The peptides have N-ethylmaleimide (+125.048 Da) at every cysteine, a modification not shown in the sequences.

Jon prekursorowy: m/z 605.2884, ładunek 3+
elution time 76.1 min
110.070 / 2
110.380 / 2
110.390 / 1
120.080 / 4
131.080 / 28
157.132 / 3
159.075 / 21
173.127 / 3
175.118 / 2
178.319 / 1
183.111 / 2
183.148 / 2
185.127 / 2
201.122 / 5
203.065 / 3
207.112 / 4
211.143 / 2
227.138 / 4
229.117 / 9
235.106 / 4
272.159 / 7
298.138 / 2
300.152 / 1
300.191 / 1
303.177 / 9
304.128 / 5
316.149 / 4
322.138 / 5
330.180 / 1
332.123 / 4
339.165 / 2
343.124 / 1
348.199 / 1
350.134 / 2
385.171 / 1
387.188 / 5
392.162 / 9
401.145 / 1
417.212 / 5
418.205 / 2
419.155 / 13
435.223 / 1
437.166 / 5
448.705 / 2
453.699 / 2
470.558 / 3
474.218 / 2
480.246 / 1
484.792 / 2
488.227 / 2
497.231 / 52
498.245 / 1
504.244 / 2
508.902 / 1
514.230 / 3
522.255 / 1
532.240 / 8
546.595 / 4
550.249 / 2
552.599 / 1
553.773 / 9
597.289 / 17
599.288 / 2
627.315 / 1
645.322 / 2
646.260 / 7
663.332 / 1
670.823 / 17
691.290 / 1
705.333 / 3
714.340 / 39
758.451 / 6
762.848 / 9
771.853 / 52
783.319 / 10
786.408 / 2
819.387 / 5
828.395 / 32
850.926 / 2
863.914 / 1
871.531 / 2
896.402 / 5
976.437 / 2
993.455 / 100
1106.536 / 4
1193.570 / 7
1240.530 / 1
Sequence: SALDSFSIPLHCDGAR - 99%
Chemical formula: C78H120N22O26S
Monoisotopic mass: 1812.8465 Da
Error: -1.7 ppm
Intensity explained: 87%
Organism: Rhodotorula toruloides
Residues the ladder does not order: G14-A15
Interpreted peaks: immonium H 110.070, immonium F 120.080, a2 131.080, int AL-CO 157.132, b2 159.075, int SI-CO 173.127, y1 175.118, int SI-H2O 183.111, int IP-CO 183.148, int AL 185.127, int SI 201.122, int DS 203.065, int SF-CO 207.112, int IP 211.143, int LD 229.117, int SF 235.106, b3 272.159, int LDS-H2O 298.138, int ALD 300.152, y3 303.177, int SFS-H2O 304.128, int LDS 316.149, int SFS 322.138, int DSF-H2O 332.123, int DSF 350.134, b4 387.188, y6++ 392.162, y4 418.205, int SFSI 435.223, int DSFS 437.166, y7++ 448.705, b5 474.218, y8-H2O++ 488.227, y8++ 497.231, y14+++ 552.599, y9++ 553.773, y10++ 597.289, precursor-H2O+++ 599.288, y5 646.260, y11++ 670.823, int PLHCD 691.290, y12-H2O++ 705.333, y12++ 714.340, y13-H2O++ 762.848, y13++ 771.853, y6 783.319, y14-H2O++ 819.387, y14++ 828.395, y15++ 863.914, y7 896.402, y8-NH3 976.437, y8 993.455, y9 1106.536, y10 1193.570

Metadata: Organisms in this study: Yarrowia lipolytica and Rhodotorula toruloides. The sample: strain: IFO0880; material: cells; method: label-free data-dependent acquisition, Orbitrap Fusion Lumos. The protease here was trypsin. Fragmentation by HCD.